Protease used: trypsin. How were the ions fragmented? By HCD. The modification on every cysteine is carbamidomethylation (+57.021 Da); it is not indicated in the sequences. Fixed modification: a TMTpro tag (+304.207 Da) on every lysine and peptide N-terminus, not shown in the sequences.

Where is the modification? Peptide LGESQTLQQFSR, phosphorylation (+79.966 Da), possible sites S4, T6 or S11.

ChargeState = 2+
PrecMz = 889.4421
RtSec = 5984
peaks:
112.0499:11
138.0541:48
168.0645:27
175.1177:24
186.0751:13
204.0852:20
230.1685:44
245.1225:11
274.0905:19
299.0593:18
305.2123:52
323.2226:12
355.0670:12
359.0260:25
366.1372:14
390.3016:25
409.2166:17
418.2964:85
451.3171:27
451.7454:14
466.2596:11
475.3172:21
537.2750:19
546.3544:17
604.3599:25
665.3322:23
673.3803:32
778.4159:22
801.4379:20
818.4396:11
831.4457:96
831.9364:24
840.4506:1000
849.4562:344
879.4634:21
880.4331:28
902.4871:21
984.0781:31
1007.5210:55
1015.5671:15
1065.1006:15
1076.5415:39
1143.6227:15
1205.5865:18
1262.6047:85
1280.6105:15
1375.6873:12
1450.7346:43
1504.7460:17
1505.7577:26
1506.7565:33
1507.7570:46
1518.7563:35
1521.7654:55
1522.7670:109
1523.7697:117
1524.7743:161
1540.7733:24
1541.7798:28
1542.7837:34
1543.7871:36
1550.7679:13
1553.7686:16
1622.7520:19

Modification at S4 explains y7 at 879.4634 and y8 at 1007.5210; modification at T6 does not. Supporting ion data: y5 at 665.3322, y6 at 778.4159 and y8 at 1007.5210. Fit: S4, not S11. Localized to S4: LGES[Phospho]QTLQQFSR.

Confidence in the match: 99%
Peaks accounted for: y1 = 175.1177 | y3 = 409.2166 | y4 = 537.2750 | y5 = 665.3322 | y6 = 778.4159 | y7 = 879.4634 | y8 = 1007.5210 | b1 = 418.2964 | b2 = 475.3172 | b3 = 604.3599 | y2-NH3 = 245.1225 | y9-H3PO4 = 1076.5415 | y10-H3PO4 = 1205.5865 | y11-H3PO4 = 1262.6047 | b4-H3PO4 = 673.3803 | b5-H3PO4 = 801.4379 | b6-H3PO4 = 902.4871 | b7-H3PO4 = 1015.5671 | b8-H3PO4 = 1143.6227 | a1 = 390.3016 | prec-H3PO4^2 = 840.4506 | prec-H2O^2 = 880.4331 | cleaved tag = 305.2123